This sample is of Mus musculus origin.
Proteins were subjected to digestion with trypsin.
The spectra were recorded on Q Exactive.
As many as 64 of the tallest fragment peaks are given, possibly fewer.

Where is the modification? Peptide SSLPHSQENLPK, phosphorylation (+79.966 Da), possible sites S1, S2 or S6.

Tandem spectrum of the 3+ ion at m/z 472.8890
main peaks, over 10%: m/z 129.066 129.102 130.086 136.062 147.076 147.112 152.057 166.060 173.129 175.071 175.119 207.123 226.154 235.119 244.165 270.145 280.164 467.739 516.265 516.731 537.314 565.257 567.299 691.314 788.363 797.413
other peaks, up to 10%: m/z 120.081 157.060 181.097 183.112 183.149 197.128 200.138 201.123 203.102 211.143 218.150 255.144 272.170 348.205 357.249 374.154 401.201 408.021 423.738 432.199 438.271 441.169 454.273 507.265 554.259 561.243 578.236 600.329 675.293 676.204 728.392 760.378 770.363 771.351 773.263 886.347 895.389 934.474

The evidence from b2 at 175.071, y8^2 at 516.731 and y9^2 at 565.257 fits S6 and not S2. Take b2 at 175.071, y8^2 at 516.731 and y9^2 at 565.257: this evidence fits S6 and not S1. The site is S6, and the peptide is written SSLPHS[Phospho]QENLPK.

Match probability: 0.99
Interpreted peaks:
m/z 147.112: y1
m/z 244.165: y2
m/z 357.249: y3
m/z 600.329: y5
m/z 728.392: y6
m/z 895.389: y7
m/z 516.731: y8^2
m/z 565.257: y9^2
m/z 175.071: b2
m/z 129.102: y1-H2O
m/z 130.086: y1-NH3
m/z 226.154: y2-H2O
m/z 797.413: y7-H3PO4
m/z 934.474: y8-H3PO4
m/z 467.739: y8-H3PO4^2
m/z 516.265: y9-H3PO4^2
m/z 157.060: b2-H2O
m/z 270.145: b3-H2O
m/z 147.076: a2
m/z 173.129: internal SL-CO
m/z 183.112: internal SL-H2O
m/z 183.149: internal LP-CO
m/z 201.123: internal SL
m/z 207.123: internal PH-CO
m/z 211.143: internal LP
m/z 235.119: internal PH
m/z 348.205: internal LPH
m/z 773.263: internal PHS[Phospho]QEN